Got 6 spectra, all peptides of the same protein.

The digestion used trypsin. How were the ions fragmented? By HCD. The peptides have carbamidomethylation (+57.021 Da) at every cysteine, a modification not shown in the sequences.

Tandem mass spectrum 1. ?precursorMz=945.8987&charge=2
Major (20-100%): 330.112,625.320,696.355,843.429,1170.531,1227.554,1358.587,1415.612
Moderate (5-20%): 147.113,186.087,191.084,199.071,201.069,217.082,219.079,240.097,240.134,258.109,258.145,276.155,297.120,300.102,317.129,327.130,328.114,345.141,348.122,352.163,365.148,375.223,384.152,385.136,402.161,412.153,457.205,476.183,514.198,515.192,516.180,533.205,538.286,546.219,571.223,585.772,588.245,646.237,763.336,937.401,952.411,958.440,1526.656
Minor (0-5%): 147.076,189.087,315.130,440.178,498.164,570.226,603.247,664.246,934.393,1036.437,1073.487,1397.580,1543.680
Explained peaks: 147.113: y1 | 276.155: y2 | 375.223: y3 | 538.286: y4 | 625.320: y5 | 696.355: y6 | 843.429: y7 | 958.440: y8 | 1073.487: y9 | 1170.531: y10 | 585.772: y10++ | 1227.554: y11 | 1358.587: y12 | 1415.612: y13 | 1543.680: y14 | 219.079: b2 | 348.122: b3 | 476.183: b4 | 533.205: b5 | 664.246: b6 | 258.145: y2-H2O | 1526.656: y14-NH3 | 763.336: y14-H2O++ | 201.069: b2-H2O | 330.112: b3-H2O | 515.192: b5-H2O | 516.180: b5-NH3 | 646.237: b6-H2O | 191.084: a2 | 186.087: int(QG) | 189.087: int(SE-CO) | 199.071: int(SE-H2O) | 217.082: int(SE) | 240.097: int(EQ-H2O) | 258.109: int(EQ) | 297.120: int(EQG-H2O) | 315.130: int(EQG) | 317.129: int(QGM) | 327.130: int(SEQ-H2O) | 328.114: int(PDD) | 345.141: int(SEQ) | 385.136: int(GPDD) | 402.161: int(SEQG) | 546.219: int(PDDFA)
Peptide matches: {"MSEQGMGPDDFASYVEK": "secure, 99%"}

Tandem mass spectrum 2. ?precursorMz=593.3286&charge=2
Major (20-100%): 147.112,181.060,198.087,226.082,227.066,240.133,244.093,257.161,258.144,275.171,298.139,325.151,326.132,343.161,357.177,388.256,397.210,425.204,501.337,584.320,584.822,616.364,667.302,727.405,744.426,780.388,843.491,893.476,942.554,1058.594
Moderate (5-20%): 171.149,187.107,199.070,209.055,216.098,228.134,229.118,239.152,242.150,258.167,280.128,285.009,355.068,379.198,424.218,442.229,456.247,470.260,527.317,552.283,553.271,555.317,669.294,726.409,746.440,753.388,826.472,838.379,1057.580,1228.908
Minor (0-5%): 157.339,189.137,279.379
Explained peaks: 147.112: y1 | 275.171: y2 | 388.256: y3 | 501.337: y4 | 616.364: y5 | 744.426: y6 | 843.491: y7 | 942.554: y8 | 1057.580: y9 | 244.093: b2 | 343.161: b3 | 442.229: b4 | 257.161: y2-H2O | 258.144: y2-NH3 | 726.409: y6-H2O | 727.405: y6-NH3 | 826.472: y7-NH3 | 226.082: b2-H2O | 227.066: b2-NH3 | 325.151: b3-H2O | 326.132: b3-NH3 | 424.218: b4-H2O | 425.204: b4-NH3 | 552.283: b5-H2O | 667.302: b6-H2O | 780.388: b7-H2O | 893.476: b8-H2O | 216.098: a2 | 584.320: parent-H2O++ | 584.822: parent-NH3++ | 228.134: int(VQ) | 229.118: int(DL) | 242.150: int(IQ) | 357.177: int(QDL) | 456.247: int(VQDL) | 470.260: int(QDLI)
Peptide matches: {"QDVVQDLIQK": "secure, 99%"}

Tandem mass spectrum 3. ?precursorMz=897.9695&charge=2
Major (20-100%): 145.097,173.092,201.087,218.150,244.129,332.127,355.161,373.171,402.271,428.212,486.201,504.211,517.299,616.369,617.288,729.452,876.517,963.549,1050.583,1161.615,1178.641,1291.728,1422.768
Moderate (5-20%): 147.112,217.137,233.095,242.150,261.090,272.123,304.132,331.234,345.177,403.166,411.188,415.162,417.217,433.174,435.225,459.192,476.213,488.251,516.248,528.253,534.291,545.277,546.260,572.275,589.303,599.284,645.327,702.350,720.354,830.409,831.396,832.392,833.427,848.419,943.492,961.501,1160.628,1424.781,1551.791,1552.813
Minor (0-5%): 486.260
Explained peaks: 147.112: y1 | 218.150: y2 | 331.234: y3 | 402.271: y4 | 517.299: y5 | 616.369: y6 | 729.452: y7 | 876.517: y8 | 963.549: y9 | 1050.583: y10 | 1178.641: y11 | 1291.728: y12 | 1422.768: y13 | 1551.791: y14 | 173.092: b2 | 244.129: b3 | 373.171: b4 | 504.211: b5 | 832.392: b8 | 1160.628: y11-H2O | 1161.615: y11-NH3 | 355.161: b4-H2O | 486.201: b5-H2O | 599.284: b6-H2O | 145.097: a2 | 345.177: a4 | 201.087: int(AE) | 233.095: int(EM-CO) | 242.150: int(IQ) | 261.090: int(EM) | 272.123: int(AAE) | 332.127: int(AEM) | 403.166: int(AAEM) | 435.225: int(SSFL)
Peptide matches: {"TAAEMIQSSFLVDAIAK": "secure, 99%"}

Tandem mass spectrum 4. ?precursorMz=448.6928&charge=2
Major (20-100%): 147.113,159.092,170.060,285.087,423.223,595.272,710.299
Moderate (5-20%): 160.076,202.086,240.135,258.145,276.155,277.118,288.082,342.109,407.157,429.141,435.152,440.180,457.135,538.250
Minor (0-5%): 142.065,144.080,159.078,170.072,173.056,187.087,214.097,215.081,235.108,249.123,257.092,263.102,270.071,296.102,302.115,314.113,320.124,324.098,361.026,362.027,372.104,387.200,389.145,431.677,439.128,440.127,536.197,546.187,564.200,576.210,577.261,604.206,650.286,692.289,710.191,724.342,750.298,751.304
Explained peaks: 147.113: y1 | 276.155: y2 | 423.223: y3 | 538.250: y4 | 595.272: y5 | 710.299: y6 | 302.115: b2 | 258.145: y2-H2O | 577.261: y5-H2O | 692.289: y6-H2O | 440.180: parent-NH3++ | 173.056: int(DG) | 235.108: int(DF-CO) | 249.123: int(FE-CO) | 263.102: int(DF) | 277.118: int(FE) | 288.082: int(DGD) | 320.124: int(GDF) | 435.152: int(DGDF) | 159.092: Imm-W
Peptide matches: {"WDGDFEK": "secure, 99%"}

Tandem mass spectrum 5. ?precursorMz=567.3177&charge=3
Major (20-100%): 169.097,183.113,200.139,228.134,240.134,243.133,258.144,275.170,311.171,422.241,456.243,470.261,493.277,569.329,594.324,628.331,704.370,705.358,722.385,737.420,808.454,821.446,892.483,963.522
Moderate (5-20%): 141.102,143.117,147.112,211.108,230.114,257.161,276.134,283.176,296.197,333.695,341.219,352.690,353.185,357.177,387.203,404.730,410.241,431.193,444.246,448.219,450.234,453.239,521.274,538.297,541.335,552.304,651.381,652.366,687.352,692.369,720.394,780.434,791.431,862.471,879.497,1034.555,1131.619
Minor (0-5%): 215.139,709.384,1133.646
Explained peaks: 147.112: y1 | 275.170: y2 | 422.241: y3 | 493.277: y4 | 594.324: y5 | 722.385: y6 | 821.446: y7 | 892.483: y8 | 963.522: y9 | 1034.555: y10 | 1131.619: y11 | 228.134: b2 | 341.219: b3 | 470.261: b4 | 569.329: b5 | 737.420: b7 | 808.454: b8 | 879.497: b9 | 257.161: y2-H2O | 258.144: y2-NH3 | 704.370: y6-H2O | 705.358: y6-NH3 | 352.690: y6-H2O++ | 353.185: y6-NH3++ | 211.108: b2-NH3 | 453.239: b4-NH3 | 552.304: b5-NH3 | 720.394: b7-NH3 | 791.431: b8-NH3 | 862.471: b9-NH3 | 200.139: a2 | 541.335: a5 | 141.102: int(PA-CO) | 169.097: int(PA) | 215.139: int(IE-CO) | 230.114: int(QT) | 240.134: int(PAA) | 243.133: int(IE) | 276.134: int(FQ) | 311.171: int(PAAA) | 357.177: int(NIE) | 410.241: int(PAAAV) | 448.219: int(QTAF) | 456.243: int(NIEV) | 538.297: int(PAAAVQ)
Peptide matches: {"LNIEVPAAAVQTAFQK": "secure, 99%"}

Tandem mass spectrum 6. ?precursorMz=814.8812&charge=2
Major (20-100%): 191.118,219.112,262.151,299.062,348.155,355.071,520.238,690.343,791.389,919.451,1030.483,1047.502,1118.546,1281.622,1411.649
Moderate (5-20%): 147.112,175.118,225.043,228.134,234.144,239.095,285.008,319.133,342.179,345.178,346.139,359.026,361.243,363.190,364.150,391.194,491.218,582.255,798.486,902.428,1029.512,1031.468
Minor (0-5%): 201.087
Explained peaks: 175.118: y1 | 262.151: y2 | 391.194: y3 | 520.238: y4 | 690.343: y6 | 791.389: y7 | 919.451: y8 | 1047.502: y9 | 1118.546: y10 | 1281.622: y11 | 219.112: b2 | 348.155: b3 | 582.255: b5 | 902.428: y8-NH3 | 1029.512: y9-H2O | 1030.483: y9-NH3 | 191.118: a2 | 201.087: int(AE) | 346.139: int(AEY-H2O) | 364.150: int(AEY)
Peptide matches: {"FAEYAQQTGIEESR": "secure, 99%"}

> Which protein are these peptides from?
Trigger factor (tig, Q6MH01, Bdellovibrio bacteriovorus).

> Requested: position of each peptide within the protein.
LNIEVPAAAVQTAFQK (15-30), QDVVQDLIQK (64-73), MSEQGMGPDDFASYVEK (323-339), WDGDFEK (340-346), TAAEMIQSSFLVDAIAK (347-363), FAEYAQQTGIEESR (378-391).

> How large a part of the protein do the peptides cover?
The covered part amounts to 81 of 437 residues (19%).